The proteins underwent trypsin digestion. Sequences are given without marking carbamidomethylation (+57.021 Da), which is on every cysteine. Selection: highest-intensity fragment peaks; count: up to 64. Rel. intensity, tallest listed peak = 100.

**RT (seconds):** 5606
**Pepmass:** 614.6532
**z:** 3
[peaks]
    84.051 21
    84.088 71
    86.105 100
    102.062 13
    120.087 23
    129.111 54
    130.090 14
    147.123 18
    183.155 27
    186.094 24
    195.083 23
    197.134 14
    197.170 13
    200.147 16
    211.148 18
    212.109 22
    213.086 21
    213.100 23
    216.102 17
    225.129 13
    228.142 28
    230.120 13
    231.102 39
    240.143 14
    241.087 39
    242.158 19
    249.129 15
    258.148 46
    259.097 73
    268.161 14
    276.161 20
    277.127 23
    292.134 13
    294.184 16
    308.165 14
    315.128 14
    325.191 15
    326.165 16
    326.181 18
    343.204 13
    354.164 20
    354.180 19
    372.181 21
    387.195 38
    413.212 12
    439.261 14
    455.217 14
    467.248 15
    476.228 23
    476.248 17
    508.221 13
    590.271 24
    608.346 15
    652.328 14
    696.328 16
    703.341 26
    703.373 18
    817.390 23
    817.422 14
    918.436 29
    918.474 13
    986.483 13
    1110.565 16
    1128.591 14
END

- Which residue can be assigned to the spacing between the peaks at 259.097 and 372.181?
  Observed 113.084, residue mass 113.084, matched to leucine or isoleucine (L/I).

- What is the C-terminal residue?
  Lysine, K.

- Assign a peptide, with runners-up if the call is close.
  EEILQTPLTNLNAEEK (99%)

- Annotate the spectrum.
  130.090 is y1-17, 231.102 is a2, 241.087 is b2-18, 258.148 is y2-18, 259.097 is b2, 276.161 is y2, 315.128 is int NAE, 325.191 is int LQT-18, 343.204 is int LQT, 354.164 is b3-18, 372.181 is b3, 387.195 is y3-18, 413.212 is int NLNA, 467.248 is b4-18, 476.228 is y4, 590.271 is y5, 703.373 is y6, 817.390 is y7, 918.436 is y8, 1110.565 is y10-18, 1128.591 is y10

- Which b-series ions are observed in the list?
  b2 and b3.